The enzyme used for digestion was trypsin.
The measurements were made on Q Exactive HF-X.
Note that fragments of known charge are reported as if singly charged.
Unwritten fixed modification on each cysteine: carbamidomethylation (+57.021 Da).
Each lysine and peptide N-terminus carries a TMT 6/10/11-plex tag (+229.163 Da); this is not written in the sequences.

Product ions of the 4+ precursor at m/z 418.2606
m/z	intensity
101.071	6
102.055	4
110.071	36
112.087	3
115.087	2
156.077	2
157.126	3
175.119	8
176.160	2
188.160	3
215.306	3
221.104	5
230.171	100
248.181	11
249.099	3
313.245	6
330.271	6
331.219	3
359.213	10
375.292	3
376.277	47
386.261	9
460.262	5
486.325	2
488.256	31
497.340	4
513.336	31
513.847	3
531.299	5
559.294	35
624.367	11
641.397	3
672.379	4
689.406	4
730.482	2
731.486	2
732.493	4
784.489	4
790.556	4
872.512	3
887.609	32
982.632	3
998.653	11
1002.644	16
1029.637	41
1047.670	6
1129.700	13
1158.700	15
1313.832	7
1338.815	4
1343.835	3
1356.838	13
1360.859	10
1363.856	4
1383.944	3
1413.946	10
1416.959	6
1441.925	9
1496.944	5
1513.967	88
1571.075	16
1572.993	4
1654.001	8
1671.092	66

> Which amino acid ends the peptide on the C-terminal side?
That is lysine (K).

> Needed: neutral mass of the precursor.
1669.013 Da; that is (m/z − 1.00728) times 4.

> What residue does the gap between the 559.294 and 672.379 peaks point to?
Gap of 113.085 observed, consistent with residue mass 113.084 for leucine or isoleucine (L/I).

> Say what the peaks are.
[(101.07, "imm(Q)"), (102.06, "imm(E)"), (110.07, "imm(H)"), (230.17, "intact tag"), (331.22, "a1"), (359.21, "b1"), (376.28, "y1"), (460.26, "a2"), (488.26, "b2"), (513.34, "y2"), (531.30, "a3"), (559.29, "b3"), (624.37, "y3-NH3"), (641.40, "y3"), (672.38, "b4"), (998.65, "y4"), (1029.64, "b5")]

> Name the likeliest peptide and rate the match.
EEALKQHK
Assignment confidence: firm, 99%

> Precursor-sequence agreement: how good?
Theoretical m/z = 418.2606, thus error = +0.1 ppm.

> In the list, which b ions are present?
b1, b2, b3, b4 and b5.